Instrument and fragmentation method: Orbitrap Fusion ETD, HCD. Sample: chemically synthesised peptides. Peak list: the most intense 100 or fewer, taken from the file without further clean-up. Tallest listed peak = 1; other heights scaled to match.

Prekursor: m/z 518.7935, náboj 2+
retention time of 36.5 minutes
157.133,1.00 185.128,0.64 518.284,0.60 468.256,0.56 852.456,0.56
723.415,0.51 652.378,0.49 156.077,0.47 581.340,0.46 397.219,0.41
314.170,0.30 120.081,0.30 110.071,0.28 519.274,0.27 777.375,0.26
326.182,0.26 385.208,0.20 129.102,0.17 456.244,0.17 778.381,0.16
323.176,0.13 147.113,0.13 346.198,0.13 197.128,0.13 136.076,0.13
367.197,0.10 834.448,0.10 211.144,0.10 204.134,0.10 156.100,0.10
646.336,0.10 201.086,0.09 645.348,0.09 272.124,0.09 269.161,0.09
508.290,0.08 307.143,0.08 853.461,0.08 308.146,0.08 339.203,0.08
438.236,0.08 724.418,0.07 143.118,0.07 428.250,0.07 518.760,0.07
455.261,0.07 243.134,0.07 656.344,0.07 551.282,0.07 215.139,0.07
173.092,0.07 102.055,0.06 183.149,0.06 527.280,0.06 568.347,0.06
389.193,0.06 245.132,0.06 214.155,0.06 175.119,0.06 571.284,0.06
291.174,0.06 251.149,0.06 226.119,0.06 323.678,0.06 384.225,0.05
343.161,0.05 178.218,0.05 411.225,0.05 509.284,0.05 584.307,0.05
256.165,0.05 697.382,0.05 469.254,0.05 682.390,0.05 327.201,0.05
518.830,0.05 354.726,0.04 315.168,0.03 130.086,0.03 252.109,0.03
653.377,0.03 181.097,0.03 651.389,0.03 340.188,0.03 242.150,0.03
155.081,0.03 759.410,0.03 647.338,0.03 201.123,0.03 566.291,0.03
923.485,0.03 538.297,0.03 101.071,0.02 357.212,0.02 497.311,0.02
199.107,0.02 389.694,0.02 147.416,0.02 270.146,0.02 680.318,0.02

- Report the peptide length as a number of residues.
  11 residues.

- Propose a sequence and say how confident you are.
  1. ALEAALAAGLH (0.99)

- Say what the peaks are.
  156.077  y1
269.161  y2
326.182  y3
397.219  y4
468.256  y5
581.340  y6
291.174  y6++
652.378  y7
723.415  y8
852.456  y9
185.128  b2
314.170  b3
385.208  b4
456.244  b5
251.149  y2-H2O
834.448  y9-H2O
367.197  b4-H2O
438.236  b5-H2O
157.133  a2
357.212  a4
428.250  a5
173.092  int. EA-CO
201.086  int. EA
215.139  int. LE-CO
242.150  int. AGL
243.134  int. LE
256.165  int. AAL
272.124  int. EAA
327.201  int. AALA
102.055  Imm-E
110.071  Imm-H
315.168  b3 13C
469.254  y5 13C
653.377  y7 13C
724.418  y8 13C
853.461  y9 13C

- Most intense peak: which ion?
  Ion: a2. m/z: 157.133. Corresponds to the first 2 residues (AL), charge 1+, minus CO.

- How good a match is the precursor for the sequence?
  The calculated value is m/z 518.7929, and the resulting error is +1.1 ppm.

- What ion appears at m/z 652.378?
  It is y7 at m/z 652.378: the last 7 residues (ALAAGLH), charge 1+.